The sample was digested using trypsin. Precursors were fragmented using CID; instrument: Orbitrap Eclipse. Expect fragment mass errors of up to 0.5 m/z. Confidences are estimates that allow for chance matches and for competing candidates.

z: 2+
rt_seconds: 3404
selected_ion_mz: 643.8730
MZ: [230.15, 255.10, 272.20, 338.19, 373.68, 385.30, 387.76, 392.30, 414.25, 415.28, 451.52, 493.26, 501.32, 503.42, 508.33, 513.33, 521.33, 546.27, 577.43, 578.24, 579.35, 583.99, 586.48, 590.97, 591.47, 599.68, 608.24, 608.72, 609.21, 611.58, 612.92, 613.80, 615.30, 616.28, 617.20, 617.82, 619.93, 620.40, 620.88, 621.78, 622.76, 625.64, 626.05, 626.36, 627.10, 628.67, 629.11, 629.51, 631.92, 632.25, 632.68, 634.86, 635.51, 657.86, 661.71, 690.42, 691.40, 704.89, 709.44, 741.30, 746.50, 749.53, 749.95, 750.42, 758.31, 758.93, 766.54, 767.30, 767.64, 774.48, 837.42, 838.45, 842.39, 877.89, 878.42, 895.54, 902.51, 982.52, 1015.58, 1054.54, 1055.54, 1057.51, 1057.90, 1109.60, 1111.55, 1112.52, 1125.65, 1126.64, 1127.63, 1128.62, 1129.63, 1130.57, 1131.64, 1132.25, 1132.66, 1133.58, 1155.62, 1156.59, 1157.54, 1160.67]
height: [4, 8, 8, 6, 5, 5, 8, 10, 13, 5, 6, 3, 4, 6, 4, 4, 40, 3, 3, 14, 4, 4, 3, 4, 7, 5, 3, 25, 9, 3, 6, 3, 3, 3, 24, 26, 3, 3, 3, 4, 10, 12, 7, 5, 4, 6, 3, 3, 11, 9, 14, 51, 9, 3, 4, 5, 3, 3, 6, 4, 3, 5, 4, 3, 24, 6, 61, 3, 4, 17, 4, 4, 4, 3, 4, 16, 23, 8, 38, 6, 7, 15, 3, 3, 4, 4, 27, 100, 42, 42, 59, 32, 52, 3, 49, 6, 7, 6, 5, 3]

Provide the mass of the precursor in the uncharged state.
Result 1285.731 Da; calc: (m/z − 1.00728) × 2.

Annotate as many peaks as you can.
272.20 [y2 +PR], 385.30 [y3 +L], 513.33 [y4 +Q], 709.44 [y6 +PV], 766.54 [y7 +G], 895.54 [y8 +E], 392.30 [b1 +[TMTpro]-S], 521.33 [b2 +E], 578.24 [b3 +G], 774.48 [b5 +PV], 902.51 [b6 +Q], 1015.58 [b7 +L], 493.26 [a2], 746.50 [a5], 634.86 [parent-H2O²⁺], 579.35 [b3+i]

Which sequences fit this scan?
[TMTpro]-SEGPVQLPR (firm, 99%)

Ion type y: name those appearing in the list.
y2, y3, y4, y6, y7 and y8.

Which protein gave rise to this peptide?
histidine kinase (KY5_1134c, A0A291Q3G5), residues 767 to 775.

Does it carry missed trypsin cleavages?
None were missed.